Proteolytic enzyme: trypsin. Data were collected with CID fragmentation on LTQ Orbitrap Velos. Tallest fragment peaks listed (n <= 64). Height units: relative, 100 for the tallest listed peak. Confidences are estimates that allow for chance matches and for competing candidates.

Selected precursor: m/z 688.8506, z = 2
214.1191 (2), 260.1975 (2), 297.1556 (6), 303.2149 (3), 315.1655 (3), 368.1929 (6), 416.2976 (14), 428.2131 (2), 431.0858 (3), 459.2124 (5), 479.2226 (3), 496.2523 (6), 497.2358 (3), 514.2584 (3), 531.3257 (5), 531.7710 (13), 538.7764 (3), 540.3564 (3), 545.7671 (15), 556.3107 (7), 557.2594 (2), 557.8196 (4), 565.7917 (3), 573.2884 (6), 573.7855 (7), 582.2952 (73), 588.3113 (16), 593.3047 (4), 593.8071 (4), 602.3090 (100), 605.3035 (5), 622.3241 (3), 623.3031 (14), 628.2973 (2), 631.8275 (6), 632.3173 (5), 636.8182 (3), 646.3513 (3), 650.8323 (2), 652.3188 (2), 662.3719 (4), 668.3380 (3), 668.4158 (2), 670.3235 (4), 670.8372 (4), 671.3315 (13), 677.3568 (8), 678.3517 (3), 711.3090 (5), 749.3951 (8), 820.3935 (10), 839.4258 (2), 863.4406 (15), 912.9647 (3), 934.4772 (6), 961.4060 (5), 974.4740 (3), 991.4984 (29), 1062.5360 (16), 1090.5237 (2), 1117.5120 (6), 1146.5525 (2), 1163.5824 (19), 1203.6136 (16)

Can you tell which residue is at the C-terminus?
R = arginine.

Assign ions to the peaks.
582.2952: y11(2+)
991.4984: y9
1163.5824: y11
1062.5360: y10
863.4406: y7
416.2976: y3
531.7710: y10(2+)
749.3951: y6
573.7855: y11-NH3(2+)
496.2523: y9(2+)
934.4772: y8
573.2884: y11-H2O(2+)
297.1556: b3-H2O
368.1929: b4-H2O
631.8275: y12(2+)
961.4060: b10
531.3257: y4
662.3719: y5
303.2149: y2
974.4740: y9-NH3
514.2584: b6
315.1655: b3
497.2358: b6-NH3
214.1191: b2
628.2973: b7
1146.5525: y11-NH3

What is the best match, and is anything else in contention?
NVTAGANSMDIKR (very strong, 99%)